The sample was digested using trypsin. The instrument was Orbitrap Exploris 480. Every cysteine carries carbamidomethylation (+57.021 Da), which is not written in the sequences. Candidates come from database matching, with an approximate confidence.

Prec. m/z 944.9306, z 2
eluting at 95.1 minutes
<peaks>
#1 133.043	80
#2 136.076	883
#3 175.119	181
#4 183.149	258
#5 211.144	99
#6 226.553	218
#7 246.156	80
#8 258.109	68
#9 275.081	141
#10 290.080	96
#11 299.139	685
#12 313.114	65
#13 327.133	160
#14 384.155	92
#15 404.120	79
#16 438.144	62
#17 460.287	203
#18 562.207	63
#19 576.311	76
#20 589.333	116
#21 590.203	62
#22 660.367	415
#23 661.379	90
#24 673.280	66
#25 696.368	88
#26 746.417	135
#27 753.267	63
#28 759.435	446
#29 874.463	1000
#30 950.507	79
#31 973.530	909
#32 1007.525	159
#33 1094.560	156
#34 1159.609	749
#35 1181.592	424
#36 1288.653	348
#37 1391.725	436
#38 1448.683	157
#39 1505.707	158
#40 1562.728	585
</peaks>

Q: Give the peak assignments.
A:
mz,ion
175.119,y(1) +R
246.156,y(2) +A
460.287,y(4) +TL
589.333,y(5) +E
660.367,y(6) +A
759.435,y(7) +V
874.463,y(8) +D
973.530,y(9) +V
1159.609,y(10) +W
1288.653,y(11) +E
1448.683,y(12) +C
1505.707,y(13) +G
1562.728,y(14) +G
327.133,b(2) +YY
384.155,b(3) +G
299.139,a(2)
275.081,internal GGC
290.080,internal CE
404.120,internal GGCE
438.144,internal YGGC
133.043,imm. C(cam)
136.076,imm. Y

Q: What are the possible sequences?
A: YYGGCEWVDVAETLAR
Match confidence: very high, 99%

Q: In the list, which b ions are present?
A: b2 and b3.

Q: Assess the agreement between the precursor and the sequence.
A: The calculated m/z equals 944.9304; accordingly, the error equals +0.3 ppm.

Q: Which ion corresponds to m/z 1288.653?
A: It is y(11) at m/z 1288.653: the last 11 residues (EWVDVAETLAR), charge 1+.